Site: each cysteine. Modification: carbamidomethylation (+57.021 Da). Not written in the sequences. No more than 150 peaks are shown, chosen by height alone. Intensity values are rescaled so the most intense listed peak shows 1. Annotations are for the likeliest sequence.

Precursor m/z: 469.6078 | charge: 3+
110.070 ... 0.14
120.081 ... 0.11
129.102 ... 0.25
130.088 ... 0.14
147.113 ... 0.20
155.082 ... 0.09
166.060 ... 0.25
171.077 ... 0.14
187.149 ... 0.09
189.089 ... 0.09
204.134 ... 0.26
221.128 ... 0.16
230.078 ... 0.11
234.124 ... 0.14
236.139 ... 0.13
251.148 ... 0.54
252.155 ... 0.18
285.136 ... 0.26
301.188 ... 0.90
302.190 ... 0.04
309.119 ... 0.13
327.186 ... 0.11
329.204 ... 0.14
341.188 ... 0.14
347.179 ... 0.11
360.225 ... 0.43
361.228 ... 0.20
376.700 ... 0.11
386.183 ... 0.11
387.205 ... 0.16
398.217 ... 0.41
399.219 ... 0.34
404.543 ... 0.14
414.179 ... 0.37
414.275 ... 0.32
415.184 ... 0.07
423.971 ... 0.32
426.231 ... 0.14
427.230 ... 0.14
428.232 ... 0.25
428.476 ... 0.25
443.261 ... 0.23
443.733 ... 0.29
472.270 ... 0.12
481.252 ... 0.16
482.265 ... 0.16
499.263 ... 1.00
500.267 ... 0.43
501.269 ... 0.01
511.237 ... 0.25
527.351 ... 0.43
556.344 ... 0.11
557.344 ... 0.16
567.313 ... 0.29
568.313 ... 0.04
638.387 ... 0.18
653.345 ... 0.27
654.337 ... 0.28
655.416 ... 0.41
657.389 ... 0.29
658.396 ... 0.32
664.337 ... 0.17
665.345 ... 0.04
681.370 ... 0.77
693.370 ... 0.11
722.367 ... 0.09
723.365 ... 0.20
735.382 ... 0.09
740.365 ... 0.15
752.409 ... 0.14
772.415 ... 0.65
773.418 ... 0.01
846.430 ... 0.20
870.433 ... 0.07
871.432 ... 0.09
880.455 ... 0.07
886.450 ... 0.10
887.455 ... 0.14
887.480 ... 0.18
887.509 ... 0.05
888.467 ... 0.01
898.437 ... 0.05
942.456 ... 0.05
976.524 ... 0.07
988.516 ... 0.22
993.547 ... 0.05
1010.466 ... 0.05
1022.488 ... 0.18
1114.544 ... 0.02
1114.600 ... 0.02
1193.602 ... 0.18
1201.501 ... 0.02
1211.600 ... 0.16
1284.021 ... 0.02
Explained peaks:
147.113 → y1 +K
204.134 → y2 +G
301.188 → y3 +P
414.275 → y4 +L
527.351 → y5 +L
655.416 → y6 +Q
681.370 → b6
341.188 → b6 2+
752.409 → b7 +A
880.455 → b8 +Q
993.547 → b9 +L
129.102 → y1-H2O
130.088 → y1-NH3
638.387 → y6-NH3
664.337 → b6-NH3
735.382 → b7-NH3
976.524 → b9-NH3
427.230 → int NAQL
302.190 → y3 13C
665.345 → b6-NH3 13C
Best candidate: KINPNNAQLLPGK (0.99)
Monoisotopic mass: 1405.8041 Da
Precursor error: -1.8 ppm
Intensity explained: 26%
Backbone bonds with an ion: 7 of 12
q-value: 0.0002
Source protein: Non-specific lipid-transfer protein (LOC101492632, A0A1S2Z3T1)
Location: 84-96
Observed mass: 1405.802 Da

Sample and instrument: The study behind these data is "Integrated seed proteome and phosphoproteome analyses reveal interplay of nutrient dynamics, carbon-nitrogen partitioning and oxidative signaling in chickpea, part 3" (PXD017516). The sample is from Cicer arietinum. The sample: material: seed; extract: TiO2 phosphopeptide enrichment. Proteolytic enzyme: trypsin. MS instrument: TripleTOF 6600.